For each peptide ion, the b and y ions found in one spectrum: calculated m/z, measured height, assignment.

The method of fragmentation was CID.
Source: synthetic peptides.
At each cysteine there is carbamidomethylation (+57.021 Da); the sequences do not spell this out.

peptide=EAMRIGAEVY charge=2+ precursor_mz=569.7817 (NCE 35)
(182.08 0.38) [y1] (201.09 0.05) [b2] (281.15 0.50) [y2] (301.16 0.01) [b5^2+]
(332.13 0.02) [b3] (365.19 0.01) [b7^2+] (404.22 0.01) [y7^2+] (410.19 0.10) [y3]
(429.71 0.16) [b8^2+] (479.24 1.00) [b9^2+] (481.23 0.08) [y4] (488.23 0.15) [b4]
(505.26 0.01) [y9^2+] (538.25 0.17) [y5] (601.31 0.14) [b5] (651.33 0.13) [y6]
(658.33 0.11) [b6] (729.37 0.17) [b7] (807.44 0.09) [y7] (858.41 0.65) [b8]
(938.48 0.08) [y8] (957.48 0.62) [b9] (1009.51 0.01) [y9]

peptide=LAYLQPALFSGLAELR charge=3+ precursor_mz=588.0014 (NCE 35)
(175.12 0.04) [y1] (185.13 0.04) [b2] (209.13 0.01) [y3^2+] (288.20 0.32) [y2]
(301.19 0.04) [y5^2+] (329.70 0.05) [y6^2+] (348.19 0.11) [b3] (373.21 0.12) [y7^2+]
(417.25 0.61) [y3] (446.75 0.25) [y8^2+] (461.28 0.12) [b4] (488.28 0.93) [y4]
(503.29 0.16) [y9^2+] (538.81 0.10) [y10^2+] (589.33 0.01) [b5] (601.37 0.27) [y5]
(658.39 0.88) [y6] (686.39 0.16) [b6] (707.91 0.04) [y13^2+] (745.42 1.00) [y7]
(757.42 0.27) [b7] (789.44 0.21) [y14^2+] (824.96 0.03) [y15^2+] (870.51 0.27) [b8]
(892.49 0.82) [y8] (1005.57 0.50) [y9] (1017.58 0.09) [b9] (1076.61 0.08) [y10]
(1104.61 0.03) [b10] (1161.63 0.14) [b11] (1173.66 0.01) [y11] (1274.71 0.01) [b12]
(1474.79 0.01) [b14]

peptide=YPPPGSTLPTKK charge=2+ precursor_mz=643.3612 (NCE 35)
(261.12 0.12) [b2] (275.21 0.01) [y2] (344.22 0.01) [y6^2+] (358.18 0.02) [b3]
(376.26 0.01) [y3] (416.25 0.01) [y8^2+] (455.23 0.02) [b4] (464.78 0.04) [y9^2+]
(473.31 0.05) [y4] (513.30 1.00) [y10^2+] (561.83 0.41) [y11^2+] (570.31 0.01) [b11^2+]
(586.39 0.01) [y5] (599.28 0.01) [b6] (687.44 0.01) [y6] (700.33 0.01) [b7]
(774.47 0.01) [y7] (813.41 0.04) [b8] (831.49 0.02) [y8] (910.47 0.01) [b9]
(928.55 0.10) [y9] (1011.51 0.02) [b10] (1025.60 0.72) [y10] (1122.65 0.01) [y11]
(1139.61 0.05) [b11]

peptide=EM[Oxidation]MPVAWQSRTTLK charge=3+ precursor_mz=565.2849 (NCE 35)
(181.13 0.01) [y3^2+] (260.20 0.02) [y2] (277.09 0.07) [b2] (309.70 0.01) [y5^2+]
(353.22 0.02) [y6^2+] (361.24 0.01) [y3] (408.13 0.03) [b3] (417.25 0.10) [y7^2+]
(462.29 0.02) [y4] (505.18 0.03) [b4] (510.29 0.20) [y8^2+] (545.80 0.40) [y9^2+]
(595.34 0.08) [y10^2+] (604.25 0.01) [b5] (618.39 0.01) [y5] (643.86 1.00) [y11^2+]
(667.30 0.03) [b11^2+] (675.28 0.02) [b6] (705.43 0.02) [y6] (709.38 0.99) [y12^2+]
(717.83 0.02) [b12^2+] (833.48 0.02) [y7] (861.36 0.01) [b7] (989.42 0.01) [b8]
(1019.56 0.01) [y8] (1090.60 0.01) [y9] (1232.56 0.01) [b10]

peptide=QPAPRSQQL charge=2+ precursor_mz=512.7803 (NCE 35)
(226.12 0.02) [b2] (260.16 0.34) [y2] (275.66 0.01) [b5^2+] (297.16 0.03) [b3]
(316.18 0.01) [y5^2+] (319.17 0.03) [b6^2+] (364.71 1.00) [y6^2+] (383.20 0.64) [b7^2+]
(388.22 0.04) [y3] (394.21 0.01) [b4] (400.22 0.20) [y7^2+] (447.23 0.08) [b8^2+]
(448.75 0.03) [y8^2+] (475.25 0.15) [y4] (550.31 0.01) [b5] (631.35 0.05) [y5]
(637.34 0.01) [b6] (728.40 0.48) [y6] (765.40 0.02) [b7] (799.44 0.09) [y7]
(893.46 0.01) [b8] (896.49 0.01) [y8]

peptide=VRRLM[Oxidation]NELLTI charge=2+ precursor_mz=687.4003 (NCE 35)
(233.15 0.28) [y2] (256.18 0.09) [b2] (336.70 0.02) [b5^2+] (346.23 0.04) [y3]
(393.72 0.16) [b6^2+] (412.28 0.46) [b3] (458.25 0.91) [b7^2+] (459.32 0.20) [y4]
(514.79 0.32) [b8^2+] (525.36 0.22) [b4] (559.82 0.04) [y9^2+] (571.33 0.89) [b9^2+]
(588.36 0.02) [y5] (621.85 1.00) [b10^2+] (637.87 0.31) [y10^2+] (672.40 0.09) [b5]
(702.40 0.01) [y6] (786.44 0.06) [b6] (849.44 0.02) [y7] (915.48 0.02) [b7]
(962.52 0.04) [y8] (1028.57 0.01) [b8] (1118.62 0.08) [y9] (1141.65 0.03) [b9]
(1242.70 0.01) [b10]

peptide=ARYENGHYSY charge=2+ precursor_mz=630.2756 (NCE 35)
(182.08 0.04) [y1] (228.15 0.01) [b2] (269.11 0.26) [y2] (313.63 0.01) [y5^2+]
(346.16 0.01) [b6^2+] (391.21 0.01) [b3] (414.69 0.06) [b7^2+] (432.18 0.02) [y3]
(435.17 0.01) [y7^2+] (496.22 0.10) [b8^2+] (516.71 0.07) [y8^2+] (520.25 0.01) [b4]
(539.74 1.00) [b9^2+] (569.24 0.01) [y4] (594.76 0.03) [y9^2+] (626.26 0.01) [y5]
(634.29 0.01) [b5] (691.32 0.01) [b6] (740.30 0.01) [y6] (828.37 0.04) [b7]
(869.34 0.01) [y7] (991.44 0.18) [b8] (1032.41 0.01) [y8] (1078.47 0.03) [b9]

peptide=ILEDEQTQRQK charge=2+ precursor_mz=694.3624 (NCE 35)
(227.18 0.24) [b2] (275.17 0.06) [y2] (330.69 0.01) [y5^2+] (356.22 0.11) [b3]
(394.72 0.06) [y6^2+] (431.27 0.36) [y3] (459.24 0.57) [y7^2+] (471.24 0.21) [b4]
(516.76 0.81) [y8^2+] (557.28 0.06) [b9^2+] (559.33 0.28) [y4] (581.28 0.97) [y9^2+]
(600.29 0.10) [b5] (621.31 0.11) [b10^2+] (637.82 1.00) [y10^2+] (660.38 0.63) [y5]
(728.35 0.06) [b6] (788.44 0.50) [y6] (829.39 0.05) [b7] (917.48 0.72) [y7]
(957.45 0.04) [b8] (1032.51 0.36) [y8] (1113.55 0.35) [b9] (1161.55 0.41) [y9]
(1241.61 0.19) [b10] (1274.63 0.02) [y10]

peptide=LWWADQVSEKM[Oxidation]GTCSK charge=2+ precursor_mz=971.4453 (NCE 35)
(300.17 0.11) [b2] (394.18 0.06) [y3] (486.25 0.11) [b3] (495.22 0.04) [y4]
(522.23 0.01) [y9^2+] (552.24 0.20) [y5] (557.29 0.08) [b4] (622.31 0.01) [b10^2+]
(672.31 0.20) [b5] (693.31 0.07) [y12^2+] (695.83 0.03) [b11^2+] (699.28 0.21) [y6]
(724.34 0.03) [b12^2+] (728.82 0.09) [y13^2+] (800.37 0.11) [b6] (821.86 1.00) [y14^2+]
(827.38 0.38) [y7] (898.39 0.06) [b15^2+] (899.44 0.27) [b7] (914.90 0.20) [y15^2+]
(956.42 0.23) [y8] (986.47 0.05) [b8] (1043.45 0.81) [y9] (1115.52 0.15) [b9]
(1142.52 0.22) [y10] (1243.61 0.08) [b10] (1270.58 0.32) [y11] (1385.60 0.19) [y12]
(1390.65 0.09) [b11] (1447.67 0.01) [b12] (1456.64 0.17) [y13] (1548.72 0.05) [b13]
(1642.72 0.08) [y14] (1708.75 0.02) [b14] (1795.78 0.01) [b15]

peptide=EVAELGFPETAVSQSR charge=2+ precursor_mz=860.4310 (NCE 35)
(262.15 0.01) [y2] (300.16 0.01) [b3] (390.21 0.02) [y3] (429.20 0.03) [b4]
(439.22 0.01) [y8^2+] (477.24 0.14) [y4] (487.75 0.01) [y9^2+] (542.28 0.05) [b5]
(561.28 0.01) [y10^2+] (576.31 0.05) [y5] (599.30 0.05) [b6] (646.34 0.03) [y12^2+]
(647.35 0.05) [y6] (710.86 0.03) [y13^2+] (746.37 0.40) [b7] (746.38 0.40) [y14^2+]
(748.39 0.05) [y7] (843.42 0.01) [b8] (877.44 0.02) [y8] (972.47 0.02) [b9]
(974.49 1.00) [y9] (1073.52 0.02) [b10] (1121.56 0.17) [y10] (1144.55 0.02) [b11]
(1178.58 0.36) [y11] (1243.62 0.09) [b12] (1291.66 0.10) [y12] (1330.65 0.01) [b13]
(1420.71 0.02) [y13] (1458.71 0.02) [b14] (1491.74 0.01) [y14] (1545.74 0.01) [b15]

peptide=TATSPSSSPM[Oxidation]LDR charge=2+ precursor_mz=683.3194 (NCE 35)
(274.14 0.03) [b3] (290.15 0.02) [y2] (361.17 0.07) [b4] (367.68 0.01) [y6^2+]
(403.23 0.02) [y3] (411.19 0.01) [y7^2+] (454.71 0.01) [y8^2+] (458.22 0.01) [b5]
(503.24 0.01) [y9^2+] (545.26 0.02) [b6] (550.27 0.01) [y4] (632.29 0.04) [b7]
(632.80 0.04) [y12^2+] (647.32 0.27) [y5] (719.32 0.05) [b8] (734.35 0.17) [y6]
(816.37 0.01) [b9] (821.38 0.10) [y7] (908.41 0.09) [y8] (963.41 0.01) [b10]
(1005.47 1.00) [y9] (1076.49 0.02) [b11] (1092.50 0.16) [y10] (1191.52 0.02) [b12]
(1193.55 0.06) [y11] (1264.58 0.01) [y12]

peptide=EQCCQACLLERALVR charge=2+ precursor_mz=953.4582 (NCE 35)
(274.19 0.01) [y2] (387.27 0.03) [y3] (418.14 0.02) [b3] (458.31 0.14) [y4]
(485.31 0.01) [y8^2+] (565.33 0.02) [y9^2+] (578.17 0.01) [b4] (600.85 0.04) [y10^2+]
(614.41 0.19) [y5] (664.88 0.04) [y11^2+] (706.23 0.02) [b5] (724.81 0.02) [b11^2+]
(743.45 0.07) [y6] (744.89 0.08) [y12^2+] (760.33 0.09) [b12^2+] (777.27 0.03) [b6]
(816.87 0.07) [b13^2+] (824.91 0.15) [y13^2+] (856.54 0.04) [y7] (866.40 0.01) [b14^2+]
(888.94 1.00) [y14^2+] (937.30 0.04) [b7] (969.62 0.02) [y8] (1050.38 0.02) [b8]
(1129.65 0.03) [y9] (1163.46 0.03) [b9] (1200.69 0.02) [y10] (1292.51 0.04) [b10]
(1328.75 0.01) [y11] (1448.61 0.05) [b11] (1488.78 0.01) [y12] (1519.65 0.02) [b12]
(1632.73 0.06) [b13] (1648.81 0.01) [y13] (1731.80 0.23) [b14] (1776.87 0.01) [y14]